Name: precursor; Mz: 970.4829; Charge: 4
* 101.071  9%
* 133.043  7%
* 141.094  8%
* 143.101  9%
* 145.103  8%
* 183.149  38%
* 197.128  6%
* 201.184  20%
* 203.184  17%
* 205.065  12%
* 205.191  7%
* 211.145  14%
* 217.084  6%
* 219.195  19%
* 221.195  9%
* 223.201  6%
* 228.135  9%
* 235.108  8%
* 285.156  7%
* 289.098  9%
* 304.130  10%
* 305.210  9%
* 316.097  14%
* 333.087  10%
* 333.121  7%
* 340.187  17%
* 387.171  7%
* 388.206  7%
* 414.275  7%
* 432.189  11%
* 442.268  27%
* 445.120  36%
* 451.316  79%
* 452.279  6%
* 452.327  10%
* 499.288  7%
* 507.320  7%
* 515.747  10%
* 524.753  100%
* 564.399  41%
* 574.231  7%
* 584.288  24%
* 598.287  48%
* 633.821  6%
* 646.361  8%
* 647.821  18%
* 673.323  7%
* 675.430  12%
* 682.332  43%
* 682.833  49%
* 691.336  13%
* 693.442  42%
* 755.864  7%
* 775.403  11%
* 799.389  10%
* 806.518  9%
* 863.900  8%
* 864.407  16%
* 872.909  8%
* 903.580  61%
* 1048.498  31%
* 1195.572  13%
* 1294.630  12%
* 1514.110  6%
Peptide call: (itraq8)-HGFETGDFVSFSEVQGM(ox)VQLN(deam)GC(cam)QPIEIK(itraq8) (confidence 75%)
Precursor neutral mass: 3877.902 Da
Annotation: 101.07 -> immonium Q, 133.04 -> immonium C(cam), 183.15 -> internal PI-CO, 205.07 -> internal GM(ox), 211.15 -> internal PI, 217.08 -> internal SE, 228.14 -> internal VQ, 235.11 -> internal SF, 285.16 -> internal VQG, 289.10 -> internal C(cam)Q, 304.13 -> internal GM(ox)V, 305.21 -> tag ion, 333.09 -> internal N(deam)GC(cam), 333.12 -> internal QGM(ox), 340.19 -> internal PIE, 388.21 -> b(4)^2, 414.28 -> a(1), 432.19 -> internal VQGM(ox), 442.27 -> b(1), 451.32 -> y(1), 452.33 -> y(1)+i, 499.29 -> b(2), 507.32 -> y(6)-H2O^2, 515.75 -> b(7)-H2O^2, 524.75 -> b(7)^2, 564.40 -> y(2), 598.29 -> b(8)^2, 646.36 -> b(3), 647.82 -> b(9)^2, 675.43 -> y(3)-H2O, 682.33 -> b(10)-H2O^2, 682.83 -> b(10)-H2O^2+i, 691.34 -> b(10)^2, 693.44 -> y(3), 755.86 -> b(11)-H2O^2, 775.40 -> b(4), 799.39 -> b(12)-H2O^2, 806.52 -> y(4), 863.90 -> b(13)-H2O^2, 864.41 -> b(13)-H2O^2+i, 872.91 -> b(13)^2, 903.58 -> y(5), 1048.50 -> b(7), 1195.57 -> b(8), 1294.63 -> b(9)

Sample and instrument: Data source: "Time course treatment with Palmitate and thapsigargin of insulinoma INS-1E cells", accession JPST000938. Taxon: Rattus rattus. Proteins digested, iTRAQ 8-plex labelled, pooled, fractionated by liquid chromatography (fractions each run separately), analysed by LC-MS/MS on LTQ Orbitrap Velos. Conditions of this sample: material: INS-1E insulinoma cells; strain: INS-1E. The protein sample was treated with trypsin for digestion. The spectra come from LTQ Orbitrap Velos, and fragmentation was by HCD.